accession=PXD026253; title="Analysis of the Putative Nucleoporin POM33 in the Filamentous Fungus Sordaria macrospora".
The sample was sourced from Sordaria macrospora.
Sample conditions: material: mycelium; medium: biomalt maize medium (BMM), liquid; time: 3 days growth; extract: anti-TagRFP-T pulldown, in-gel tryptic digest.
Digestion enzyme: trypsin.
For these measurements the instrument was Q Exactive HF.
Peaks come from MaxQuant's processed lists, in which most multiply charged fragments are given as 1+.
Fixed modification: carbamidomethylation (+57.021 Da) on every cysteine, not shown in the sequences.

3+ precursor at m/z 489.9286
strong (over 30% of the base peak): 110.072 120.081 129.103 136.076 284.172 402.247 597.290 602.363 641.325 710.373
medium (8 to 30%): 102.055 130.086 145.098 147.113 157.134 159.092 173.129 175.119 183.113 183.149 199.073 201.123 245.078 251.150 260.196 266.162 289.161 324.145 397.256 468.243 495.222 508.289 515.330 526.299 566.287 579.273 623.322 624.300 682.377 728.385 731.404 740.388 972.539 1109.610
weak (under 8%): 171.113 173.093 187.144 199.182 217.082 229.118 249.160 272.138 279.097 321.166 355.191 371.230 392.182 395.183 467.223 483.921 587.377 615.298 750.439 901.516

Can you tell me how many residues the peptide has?
Residue count: 12.

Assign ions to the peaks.
| m/z | ion |
|---|---|
| 147.11 | y1 |
| 284.17 | y2 |
| 397.26 | y3 |
| 526.30 | y4 |
| 641.33 | y5 |
| 321.17 | y5^2+ |
| 740.39 | y6 |
| 245.08 | b2 |
| 615.30 | b5 |
| 728.39 | b6 |
| 129.10 | y1-18 |
| 130.09 | y1-17 |
| 266.16 | y2-18 |
| 508.29 | y4-18 |
| 624.30 | y5-17 |
| 468.24 | b4-18 |
| 597.29 | b5-18 |
| 710.37 | b6-18 |
| 102.06 | a1 |
| 217.08 | a2 |
| 483.92 | p-18^3+ |
| 201.12 | int. DL-28 |
| 229.12 | int. DL |
| 251.15 | int. LH |
| 371.23 | int. LKE |
| 495.22 | int. DELH |
| 110.07 | immonium H |

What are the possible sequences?
EDLKELVDELHK
Probability: 99%

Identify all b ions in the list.
b2, b5 and b6.

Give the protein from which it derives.
alpha-amylase (SMACR_03618, A0A8S9A1M9), residues 117 to 128.

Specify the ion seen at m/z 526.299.
The peak at m/z 526.299 is y4: the last 4 residues (ELHK), charge 1+.